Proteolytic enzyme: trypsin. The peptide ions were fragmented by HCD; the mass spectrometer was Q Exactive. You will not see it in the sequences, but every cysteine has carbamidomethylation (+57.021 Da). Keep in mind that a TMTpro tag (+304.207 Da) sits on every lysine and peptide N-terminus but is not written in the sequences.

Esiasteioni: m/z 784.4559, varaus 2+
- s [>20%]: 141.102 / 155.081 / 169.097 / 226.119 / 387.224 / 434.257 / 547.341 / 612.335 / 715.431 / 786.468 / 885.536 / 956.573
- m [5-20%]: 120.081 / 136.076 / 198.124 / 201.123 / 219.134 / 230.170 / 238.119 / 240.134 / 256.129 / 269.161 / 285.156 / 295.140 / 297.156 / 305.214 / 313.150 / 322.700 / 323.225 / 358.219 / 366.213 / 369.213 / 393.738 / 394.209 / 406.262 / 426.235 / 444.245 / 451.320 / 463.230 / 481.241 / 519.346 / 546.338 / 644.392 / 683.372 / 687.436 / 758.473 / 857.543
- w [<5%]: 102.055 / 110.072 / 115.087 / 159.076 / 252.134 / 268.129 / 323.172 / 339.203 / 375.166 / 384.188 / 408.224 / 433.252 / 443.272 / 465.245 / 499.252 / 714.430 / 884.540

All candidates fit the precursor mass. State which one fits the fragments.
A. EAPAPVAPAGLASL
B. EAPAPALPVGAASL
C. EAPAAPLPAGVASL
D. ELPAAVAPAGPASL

D, namely ELPAAVAPAGPASL. Counting the matched b and y ions gives 2 for A, 2 for B, 2 for C and 12 for D.

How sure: very strong, 99%
Fragment matches: 219.13: y2; 387.22: y4; 444.25: y5; 612.34: y7; 683.37: y8; 434.26: b1; 547.34: b2; 644.39: b3; 715.43: b4; 786.47: b5; 885.54: b6; 956.57: b7; 201.12: y2-H2O; 369.21: y4-H2O; 426.24: y5-H2O; 406.26: a1; 519.35: a2; 687.44: a4; 758.47: a5; 857.54: a6; 141.10: internal PA-CO; 155.08: internal GP; 159.08: internal AS; 169.10: internal PA; 226.12: internal PAG; 238.12: internal PAS-H2O; 240.13: internal PAA; 256.13: internal PAS; 297.16: internal APAG; 313.15: internal GPAS; 323.17: internal PAGP; 339.20: internal PAAV; 394.21: internal PAGPA; 481.24: internal PAGPAS; 102.06: imm(E); 305.21: cleaved tag